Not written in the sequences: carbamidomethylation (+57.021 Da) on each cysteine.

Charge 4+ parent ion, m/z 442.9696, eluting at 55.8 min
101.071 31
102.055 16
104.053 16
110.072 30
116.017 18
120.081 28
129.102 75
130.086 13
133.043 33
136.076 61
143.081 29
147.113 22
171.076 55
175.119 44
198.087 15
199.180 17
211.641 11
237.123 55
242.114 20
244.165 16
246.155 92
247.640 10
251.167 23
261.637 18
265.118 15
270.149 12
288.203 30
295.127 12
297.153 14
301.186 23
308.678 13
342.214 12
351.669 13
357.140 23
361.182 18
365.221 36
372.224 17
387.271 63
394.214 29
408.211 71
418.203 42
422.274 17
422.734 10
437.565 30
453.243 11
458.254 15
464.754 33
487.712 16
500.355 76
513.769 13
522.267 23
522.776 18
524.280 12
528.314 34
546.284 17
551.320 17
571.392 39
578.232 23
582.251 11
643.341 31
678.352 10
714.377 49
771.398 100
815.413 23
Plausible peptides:
1. TYEKDHAELMEFKK, 0.90
Precursor error: -0.5 ppm; Bonds covered: 6 of 13; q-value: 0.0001; Protein match: Inositol 1,4,5-triphosphate receptor associated 1 (Irag1, Q9WUX5); Organism: Mus musculus; Measured neutral mass: 1767.849 Da; Order taken from the database: T1-Y2, E3-K4, D5-E8, L9-M10, F12-K13
Fragment annotation:
101.071 31 unknown
102.055 16 immonium E
104.053 16 immonium M
110.072 30 immonium H
116.017 18 unknown
120.081 28 immonium F
129.102 75 y1-18
130.086 13 y1-17
133.043 33 unknown
136.076 61 immonium Y
143.081 29 unknown
147.113 22 y1
171.076 55 unknown
175.119 44 unknown
198.087 15 unknown
199.180 17 unknown
211.641 11 y3(2+)
237.123 55 a2
242.114 20 unknown
244.165 16 unknown
246.155 92 unknown
247.640 10 unknown
251.167 23 unknown
261.637 18 b4(2+)
265.118 15 b2
270.149 12 unknown
288.203 30 unknown
295.127 12 unknown
297.153 14 unknown
301.186 23 unknown
308.678 13 unknown
342.214 12 unknown
351.669 13 unknown
357.140 23 unknown
361.182 18 unknown
365.221 36 unknown
372.224 17 unknown
387.271 63 unknown
394.214 29 unknown
408.211 71 unknown
418.203 42 unknown
422.274 17 y3
422.734 10 unknown
437.565 30 unknown
453.243 11 unknown
458.254 15 unknown
464.754 33 unknown
487.712 16 b8(2+)
500.355 76 unknown
513.769 13 unknown
522.267 23 unknown
522.776 18 unknown
524.280 12 unknown
528.314 34 unknown
546.284 17 unknown
551.320 17 y4
571.392 39 unknown
578.232 23 unknown
582.251 11 unknown
643.341 31 unknown
678.352 10 unknown
714.377 49 unknown
771.398 100 unknown
815.413 23 unknown

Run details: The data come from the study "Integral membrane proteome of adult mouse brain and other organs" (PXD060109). Taxon: Mus musculus. Sample details: genotype: wild type; material: bladder; extract: integral membrane fraction (carbonate-extracted); time: adult. The proteins underwent trypsin digestion.